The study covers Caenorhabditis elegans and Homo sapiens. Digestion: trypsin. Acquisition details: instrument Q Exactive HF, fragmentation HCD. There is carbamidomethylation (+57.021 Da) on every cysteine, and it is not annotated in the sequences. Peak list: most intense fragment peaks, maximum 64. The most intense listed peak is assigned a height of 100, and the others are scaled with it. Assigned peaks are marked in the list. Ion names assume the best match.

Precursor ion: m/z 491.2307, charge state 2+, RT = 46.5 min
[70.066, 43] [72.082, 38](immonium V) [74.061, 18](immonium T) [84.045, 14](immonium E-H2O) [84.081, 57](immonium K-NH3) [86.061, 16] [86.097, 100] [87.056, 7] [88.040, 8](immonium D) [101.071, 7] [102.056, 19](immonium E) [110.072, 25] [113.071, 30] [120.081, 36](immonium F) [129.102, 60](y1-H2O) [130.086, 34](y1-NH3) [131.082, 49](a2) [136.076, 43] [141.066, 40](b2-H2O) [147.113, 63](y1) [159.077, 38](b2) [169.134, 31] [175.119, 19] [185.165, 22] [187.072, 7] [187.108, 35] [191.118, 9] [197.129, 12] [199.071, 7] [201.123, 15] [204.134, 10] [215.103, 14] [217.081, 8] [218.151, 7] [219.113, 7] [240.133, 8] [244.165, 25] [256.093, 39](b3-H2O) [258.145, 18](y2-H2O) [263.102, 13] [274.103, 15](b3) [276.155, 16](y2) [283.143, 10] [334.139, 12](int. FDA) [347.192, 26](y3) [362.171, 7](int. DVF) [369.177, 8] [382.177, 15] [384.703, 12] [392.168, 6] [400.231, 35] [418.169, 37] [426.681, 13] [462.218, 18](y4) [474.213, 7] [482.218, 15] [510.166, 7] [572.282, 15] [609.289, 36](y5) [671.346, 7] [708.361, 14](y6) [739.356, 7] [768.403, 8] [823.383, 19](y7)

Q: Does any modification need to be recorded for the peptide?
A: No.

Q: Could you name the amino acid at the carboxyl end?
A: Residue: lysine (K).

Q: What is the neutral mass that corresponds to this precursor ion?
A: 980.447 Da, the result of (m/z minus 1.00728) times 2.

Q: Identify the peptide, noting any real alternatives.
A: GTDVFDAEK
Posterior probability: 0.99
Competing matches: -

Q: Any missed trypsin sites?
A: No missed cleavages.

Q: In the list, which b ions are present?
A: b2 and b3.

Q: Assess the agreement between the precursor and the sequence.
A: The theoretical value, m/z 491.2298, yields a relative error of +1.8 ppm.